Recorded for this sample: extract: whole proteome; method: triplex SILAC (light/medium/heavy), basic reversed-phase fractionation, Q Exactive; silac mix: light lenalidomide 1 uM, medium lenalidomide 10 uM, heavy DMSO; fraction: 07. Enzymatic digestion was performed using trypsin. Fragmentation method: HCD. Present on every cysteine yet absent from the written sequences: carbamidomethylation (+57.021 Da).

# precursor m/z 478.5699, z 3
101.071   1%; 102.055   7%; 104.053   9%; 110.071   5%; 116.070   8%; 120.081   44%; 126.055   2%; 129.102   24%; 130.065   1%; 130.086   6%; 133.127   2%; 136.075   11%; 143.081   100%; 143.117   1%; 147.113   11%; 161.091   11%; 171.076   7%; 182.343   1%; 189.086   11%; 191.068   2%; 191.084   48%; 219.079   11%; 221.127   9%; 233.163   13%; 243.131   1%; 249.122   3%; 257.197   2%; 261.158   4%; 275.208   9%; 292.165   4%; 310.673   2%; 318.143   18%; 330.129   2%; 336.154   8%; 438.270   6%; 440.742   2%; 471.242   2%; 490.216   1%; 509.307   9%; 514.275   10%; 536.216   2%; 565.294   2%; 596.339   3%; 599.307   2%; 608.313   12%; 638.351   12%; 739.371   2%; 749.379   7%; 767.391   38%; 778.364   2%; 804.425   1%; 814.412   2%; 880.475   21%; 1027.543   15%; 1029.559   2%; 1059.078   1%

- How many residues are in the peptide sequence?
  Residue count: 12.

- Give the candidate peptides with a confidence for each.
  1. SMSTFIEEAYKK - very high, 99%

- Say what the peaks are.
  imm. E = 102.055, imm. M = 104.053, imm. F = 120.081, y(1)-H2O = 129.102, y(1)-NH3 = 130.086, imm. Y = 136.075, y(1) = 147.113, internal ST-CO = 161.091, internal ST-H2O = 171.076, internal ST = 189.086, a(2) = 191.084, b(2) = 219.079, internal TF-CO = 221.127, internal FI-CO = 233.163, internal IE = 243.131, internal TF = 249.122, y(2)-H2O = 257.197, internal FI = 261.158, y(2) = 275.208, internal YK = 292.165, y(5)-H2O^2 = 310.673, internal STF-H2O = 318.143, internal EEA = 330.129, internal STF = 336.154, y(3) = 438.270, y(7)^2 = 440.742, y(4) = 509.307, y(8)^2 = 514.275, b(5)-H2O = 536.216, y(10)-H2O^2 = 599.307, y(10)^2 = 608.313, y(5) = 638.351, y(6)-H2O = 749.379, y(6) = 767.391, y(7) = 880.475, y(8) = 1027.543

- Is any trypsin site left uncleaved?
  The number of missed sites is 1: after K11.

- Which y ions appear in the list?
  y1, y2, y3, y4, y5, y6, y7, y8 and y10.

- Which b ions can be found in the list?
  b2.